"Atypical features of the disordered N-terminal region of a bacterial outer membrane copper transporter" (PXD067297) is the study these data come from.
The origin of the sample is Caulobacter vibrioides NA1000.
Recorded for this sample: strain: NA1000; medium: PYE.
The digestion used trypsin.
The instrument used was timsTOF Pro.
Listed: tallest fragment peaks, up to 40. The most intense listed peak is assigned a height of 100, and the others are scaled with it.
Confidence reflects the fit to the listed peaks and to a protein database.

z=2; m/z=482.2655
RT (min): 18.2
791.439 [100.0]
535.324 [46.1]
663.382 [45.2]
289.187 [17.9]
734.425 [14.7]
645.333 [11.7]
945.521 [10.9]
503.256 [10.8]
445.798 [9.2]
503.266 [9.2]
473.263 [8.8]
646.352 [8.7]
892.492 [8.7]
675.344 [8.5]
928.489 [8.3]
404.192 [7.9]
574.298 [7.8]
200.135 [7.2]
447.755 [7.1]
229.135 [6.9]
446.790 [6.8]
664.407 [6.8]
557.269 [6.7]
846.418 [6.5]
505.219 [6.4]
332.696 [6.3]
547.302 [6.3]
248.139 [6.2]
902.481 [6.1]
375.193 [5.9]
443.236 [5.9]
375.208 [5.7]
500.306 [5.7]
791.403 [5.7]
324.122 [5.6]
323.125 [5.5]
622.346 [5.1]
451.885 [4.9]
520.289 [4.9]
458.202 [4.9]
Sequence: ATGAQFVAAK
Certainty: very strong
Mods: none
Elemental formula: C43H70N12O13
Calculated mass: 962.5185 Da
Share of listed intensity explained: 56%
Bonds covered: 6 of 9
Species: Caulobacter vibrioides
Neutral mass: 962.516 Da
What each peak is: 289.19 [y3], 535.32 [y5], 663.38 [y6], 734.43 [y7], 791.44 [y8], 892.49 [y9], 675.34 [b7], 646.35 [y6-NH3], 473.26 [precursor-H2O^2+], 404.19 [int(GAQF)]